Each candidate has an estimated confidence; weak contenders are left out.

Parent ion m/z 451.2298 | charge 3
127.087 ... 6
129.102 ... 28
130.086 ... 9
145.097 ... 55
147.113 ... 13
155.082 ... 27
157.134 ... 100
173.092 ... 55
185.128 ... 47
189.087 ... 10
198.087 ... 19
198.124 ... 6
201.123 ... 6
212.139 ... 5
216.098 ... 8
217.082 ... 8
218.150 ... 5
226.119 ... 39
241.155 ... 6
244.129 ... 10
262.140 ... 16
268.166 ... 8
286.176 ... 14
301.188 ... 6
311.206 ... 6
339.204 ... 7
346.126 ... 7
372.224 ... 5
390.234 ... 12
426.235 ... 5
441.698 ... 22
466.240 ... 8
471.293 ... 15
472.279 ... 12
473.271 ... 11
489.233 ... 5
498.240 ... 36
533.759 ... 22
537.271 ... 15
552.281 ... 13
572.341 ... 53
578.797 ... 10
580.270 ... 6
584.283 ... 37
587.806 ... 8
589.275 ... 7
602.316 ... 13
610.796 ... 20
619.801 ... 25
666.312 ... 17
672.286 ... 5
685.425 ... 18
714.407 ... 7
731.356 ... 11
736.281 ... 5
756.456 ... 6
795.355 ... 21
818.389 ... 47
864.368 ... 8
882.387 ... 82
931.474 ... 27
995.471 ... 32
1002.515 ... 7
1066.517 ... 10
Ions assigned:
- y_1, 147.113
- y_2, 262.140
- y_3, 390.234
- y_4, 537.271
- y_5, 666.312
- y_6, 795.355
- y_7, 882.387
- y_7 2+, 441.698
- y_8, 995.471
- y_8 2+, 498.240
- y_9, 1066.517
- y_9 2+, 533.759
- y_10 2+, 584.283
- y_11 2+, 619.801
- b_2, 185.128
- b_3, 286.176
- y_1-H2O, 129.102
- y_1-NH3, 130.086
- y_2-H2O, 244.129
- y_3-H2O, 372.224
- y_4-CH4SO, 473.271
- y_5-CH4SO, 602.316
- y_6-CH4SO, 731.356
- y_7-CH4SO, 818.389
- y_8-CH4SO, 931.474
- y_8-CH4SO 2+, 466.240
- y_8-H2O 2+, 489.233
- y_9-CH4SO, 1002.515
- y_10-CH4SO 2+, 552.281
- y_11-CH4SO 2+, 587.806
- y_11-H2O 2+, 610.796
- b_3-H2O, 268.166
- b_4-H2O, 339.204
- a_2, 157.134
- internal AT-CO, 145.097
- internal AT-H2O, 155.082
- internal AT, 173.092
- internal SE-CO, 189.087
- internal LS, 201.123
- internal SE, 217.082
- internal SEE, 346.126
Candidates:
#1 LATALSEEM[Oxidation]KDK 99%
PTMs: oxidation on M9; Elemental formula: C56H98N14O22S; Intensity explained: 78%; From protein: 1-acylglycerol-3-phosphate O-acyltransferase PNPLA3 (PNPLA3, Q9NST1); Measured neutral mass: 1350.668 Da

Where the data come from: Organism(s): Homo sapiens. The proteins were cleaved with trypsin. The fragmentation method was HCD.